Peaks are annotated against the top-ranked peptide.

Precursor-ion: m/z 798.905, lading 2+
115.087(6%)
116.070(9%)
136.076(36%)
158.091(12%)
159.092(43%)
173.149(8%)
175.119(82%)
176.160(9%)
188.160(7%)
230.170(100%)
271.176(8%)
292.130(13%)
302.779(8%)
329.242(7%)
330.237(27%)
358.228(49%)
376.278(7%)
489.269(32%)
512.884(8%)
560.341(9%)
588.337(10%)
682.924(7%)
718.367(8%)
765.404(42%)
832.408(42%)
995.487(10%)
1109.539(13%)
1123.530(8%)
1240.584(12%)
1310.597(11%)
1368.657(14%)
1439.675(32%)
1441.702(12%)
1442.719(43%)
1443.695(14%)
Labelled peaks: 136.08 -> Imm-Y, 158.09 -> y1-NH3+, 159.09 -> Imm-W, 175.12 -> y1+, 230.17 -> intact tag, 271.18 -> y2-NH3+, 292.13 -> YQ internal, 330.24 -> a1+, 358.23 -> b1+, 489.27 -> b2+, 560.34 -> a3+, 588.34 -> b3+, 765.40 -> y5+, 832.41 -> b5+, 1123.53 -> b7+
Possible sequences:
1. (tmt)-QMVEDYQWLR (99%)
Calculated mass: 1595.7969 Da; Bond coverage: 6 of 9; Species: Homo sapiens; Neutral mass: 1595.795 Da

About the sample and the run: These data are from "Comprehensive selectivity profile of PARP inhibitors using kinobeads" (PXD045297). Organism(s): Homo sapiens. Conditions of this sample: material: lysate mix of HEK293, K-562, HepG2 cells and placenta; method: kinobeads pull-down, TMT labelled. Digestion was done with trypsin.